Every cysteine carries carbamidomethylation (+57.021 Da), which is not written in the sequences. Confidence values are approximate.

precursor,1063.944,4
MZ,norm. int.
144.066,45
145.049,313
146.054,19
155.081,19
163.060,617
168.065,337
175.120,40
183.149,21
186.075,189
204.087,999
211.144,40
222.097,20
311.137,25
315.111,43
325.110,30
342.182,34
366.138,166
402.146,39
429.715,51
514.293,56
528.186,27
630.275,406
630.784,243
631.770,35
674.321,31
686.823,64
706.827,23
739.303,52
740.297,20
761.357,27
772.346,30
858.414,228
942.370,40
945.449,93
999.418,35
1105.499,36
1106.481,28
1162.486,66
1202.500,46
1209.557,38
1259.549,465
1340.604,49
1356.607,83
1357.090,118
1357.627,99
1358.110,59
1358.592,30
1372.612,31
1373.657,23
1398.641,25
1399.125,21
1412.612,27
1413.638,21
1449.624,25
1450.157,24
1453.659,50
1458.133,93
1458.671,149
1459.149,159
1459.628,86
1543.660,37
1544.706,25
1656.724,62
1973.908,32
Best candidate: N(HexNAc2Hex7)ETQHEPYPLMLPGCSPSCPLER
Assignment confidence: fairly confident
Other possibilities: none
Modifications: an N-glycan of composition HexNAc2Hex7 on N1; Elemental formula: C173H274N34O83S3; Calculated mass: 4251.7427 Da; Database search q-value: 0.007; Protein match: Prostatic acid phosphatase (ACP3, P15309); Protein's organism: Homo sapiens
Marked peaks: y_1 at 175.120 | y_4 at 514.293 | y_5 at 674.321 | y_6 at 761.357 | y_7 at 858.414 | y_7^2 at 429.715 | y_8 at 945.449 | y_10 at 1162.486 | y_11 at 1259.549 | y_11^2 at 630.275 | y_12 at 1372.612 | y_12^2 at 686.823 | y_17 at 1973.908 | b_6 at 739.303 | b_8 at 999.418 | b_10 at 1209.557 | b_11 at 1340.604 | b_12 at 1453.659 | HexNAc fragment oxonium at 144.066 | HexNAc-2H2O oxonium at 168.065 | HexNAc-H2O oxonium at 186.075 | HexNAc oxonium at 204.087 | HexHexNAc oxonium at 366.138 | Hex2HexNAc oxonium at 528.186 | Y0^2 at 1356.607 | Y1^2 at 1458.133 | internal-PG at 155.081 | internal-PL-28 at 183.149 | internal-PL at 211.144 | internal-PGC at 315.111 | internal-PLM at 342.182 | internal-PGCS at 402.146

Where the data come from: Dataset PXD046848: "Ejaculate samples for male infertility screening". The material is from Homo sapiens. The study compares the proteome of whole ejaculate with the proteomes of seminal plasma and spermatozoa separated from the same ejaculate. The aim is to judge whether ejaculate can serve as a simple specimen for protein markers of male fertility. Semen came from three healthy normozoospermic fertile donors; each fraction was measured by label-free shotgun proteomics with technical replicate injections. Sample conditions: material: seminal plasma; clinical group: healthy normozoospermic fertile. Proteolysis was carried out with trypsin. MS instrument: Q Exactive HF.